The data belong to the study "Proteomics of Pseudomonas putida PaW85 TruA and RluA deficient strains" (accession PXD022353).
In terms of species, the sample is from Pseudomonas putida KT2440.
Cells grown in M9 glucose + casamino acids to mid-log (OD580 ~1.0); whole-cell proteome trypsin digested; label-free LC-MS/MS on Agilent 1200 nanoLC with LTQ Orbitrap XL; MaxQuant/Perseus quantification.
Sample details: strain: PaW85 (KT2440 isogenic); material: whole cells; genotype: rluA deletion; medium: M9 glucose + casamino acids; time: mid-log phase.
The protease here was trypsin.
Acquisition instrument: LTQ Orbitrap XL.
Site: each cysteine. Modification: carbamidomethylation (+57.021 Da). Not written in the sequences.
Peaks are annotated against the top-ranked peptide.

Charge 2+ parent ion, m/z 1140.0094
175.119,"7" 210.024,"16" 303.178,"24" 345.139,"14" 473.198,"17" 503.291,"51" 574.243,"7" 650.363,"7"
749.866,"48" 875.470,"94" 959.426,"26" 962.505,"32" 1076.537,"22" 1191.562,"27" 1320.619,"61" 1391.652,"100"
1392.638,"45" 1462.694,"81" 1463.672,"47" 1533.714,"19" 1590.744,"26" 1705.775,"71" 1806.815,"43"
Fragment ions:
mz,ion
175.119,y1
303.178,y2
503.291,y4
650.363,y5
875.470,y7
962.505,y8
1076.537,y9
1191.562,y10
1320.619,y11
1391.652,y12
1462.694,y13
1533.714,y14
1590.744,y15
1705.775,y16
1806.815,y17
345.139,b3
473.198,b4
574.243,b5
Possible peptides:
#1 TDQQTN(+0.98)GAAAEDNSPQFSLQR (firm, 99%)
Modified residues: deamidation on N6
Molecular formula: C92H143N29O39
Theoretical neutral mass: 2278.0098 Da
Mass error: -2.4 ppm
Explained intensity: 79%
Bonds covered: 16 of 20
Protein: Protein-export protein SecB (secB, Q88CX7)
Observed mass: 2278.004 Da